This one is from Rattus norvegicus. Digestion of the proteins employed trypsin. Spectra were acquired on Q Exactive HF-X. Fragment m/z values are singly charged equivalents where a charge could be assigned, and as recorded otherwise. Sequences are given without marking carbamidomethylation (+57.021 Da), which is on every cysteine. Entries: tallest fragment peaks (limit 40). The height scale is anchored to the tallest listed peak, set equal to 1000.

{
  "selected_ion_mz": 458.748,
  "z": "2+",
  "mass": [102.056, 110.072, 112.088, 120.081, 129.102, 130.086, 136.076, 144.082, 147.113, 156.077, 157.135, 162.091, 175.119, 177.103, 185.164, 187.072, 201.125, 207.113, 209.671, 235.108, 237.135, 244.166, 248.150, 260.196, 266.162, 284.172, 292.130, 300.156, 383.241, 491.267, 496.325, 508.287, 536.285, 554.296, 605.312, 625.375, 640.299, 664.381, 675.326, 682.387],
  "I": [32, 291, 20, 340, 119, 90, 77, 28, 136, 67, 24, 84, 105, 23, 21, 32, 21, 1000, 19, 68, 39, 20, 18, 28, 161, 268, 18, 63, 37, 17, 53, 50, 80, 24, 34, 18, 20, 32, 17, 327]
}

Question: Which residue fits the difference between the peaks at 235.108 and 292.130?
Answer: They sit 57.022 apart, and that matches glycine (G) (residue mass 57.021).

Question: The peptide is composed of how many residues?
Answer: It has 8 residues.

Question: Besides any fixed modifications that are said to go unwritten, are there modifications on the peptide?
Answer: No modifications to list.

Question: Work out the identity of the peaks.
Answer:
147.113: y1 +K
284.172: y2 +H
383.241: y3 +V
496.325: y4 +L
682.387: y6 +GE
235.108: b2 +SF
292.130: b3 +G
129.102: y1-H2O
130.086: y1-NH3
266.162: y2-H2O
664.381: y6-H2O
207.113: a2
187.072: GE internal
237.135: VH internal
300.156: GEL internal
102.056: immonium E
110.072: immonium H
120.081: immonium F

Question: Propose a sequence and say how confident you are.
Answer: SFGELVHK
Conf.: 99%

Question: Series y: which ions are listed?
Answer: y1, y2, y3, y4 and y6.

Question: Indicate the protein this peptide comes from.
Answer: non-specific serine/threonine protein kinase (Map4k4, A0A0G2K7W4), residues 1206 to 1213.

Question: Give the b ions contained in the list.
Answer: b2 and b3.

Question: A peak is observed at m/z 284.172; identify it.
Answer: The signal at m/z 284.172 is annotated y2: the last 2 residues (HK), charge 1+.